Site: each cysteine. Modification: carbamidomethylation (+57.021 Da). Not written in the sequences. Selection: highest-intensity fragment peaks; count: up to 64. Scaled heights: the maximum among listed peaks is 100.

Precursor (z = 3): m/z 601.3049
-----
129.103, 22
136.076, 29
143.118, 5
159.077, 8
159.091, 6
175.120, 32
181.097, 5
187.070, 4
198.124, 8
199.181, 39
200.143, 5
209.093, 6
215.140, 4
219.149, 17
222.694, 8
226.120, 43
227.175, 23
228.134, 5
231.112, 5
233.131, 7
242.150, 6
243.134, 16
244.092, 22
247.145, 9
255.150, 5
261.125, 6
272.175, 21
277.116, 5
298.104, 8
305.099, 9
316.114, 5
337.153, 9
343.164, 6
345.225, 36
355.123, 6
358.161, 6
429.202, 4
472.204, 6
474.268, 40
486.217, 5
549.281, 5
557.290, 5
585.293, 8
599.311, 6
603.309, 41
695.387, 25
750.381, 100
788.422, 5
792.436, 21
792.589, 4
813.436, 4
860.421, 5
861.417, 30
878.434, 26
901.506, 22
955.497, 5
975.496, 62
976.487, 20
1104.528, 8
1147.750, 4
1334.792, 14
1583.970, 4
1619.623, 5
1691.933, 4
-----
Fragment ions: 175.120 y(1); 345.225 y(3); 474.268 y(4); 603.309 y(5); 750.381 y(6); 878.434 y(7); 975.496 y(8); 1104.528 y(9); 227.175 b(2); 599.311 b(6); 585.293 y(5)-H2O; 860.421 y(7)-H2O; 861.417 y(7)-NH3; 199.181 a(2); 159.077 int DA-CO; 187.070 int DA; 198.124 int PQ-CO; 215.140 int LE-CO; 226.120 int PQ; 228.134 int AGV; 243.134 int LE; 244.092 int DAG; 277.116 int FE; 298.104 int EDA-H2O; 316.114 int EDA; 343.164 int DAGV; 358.161 int LED; 429.202 int LEDA
Possible peptides:
  LLEDAGVEPQFEEGIR, 99%
PTMs: none
Molecular formula: C79H124N20O28
Calculated mass: 1800.8894 Da
Precursor error: +1.9 ppm
Intensity explained: 63%
Bonds covered: 10 of 15
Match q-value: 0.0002
Source protein: N-acetyltransferase domain-containing protein (SMACR_01258, A0A8S8ZUM6)
Residues: 125-140
Protein's organism: Sordaria macrospora
Measured neutral mass: 1800.893 Da
Order not fixed by the main ion series: E3-G6, G14-I15

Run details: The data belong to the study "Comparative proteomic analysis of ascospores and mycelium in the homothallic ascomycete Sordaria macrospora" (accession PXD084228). Species sampled: Sordaria macrospora. Conditions of this sample: genotype: wild type; medium: SWG medium. Proteins were cut into peptides with trypsin. MS/MS on Q Exactive HF, fragmentation by HCD.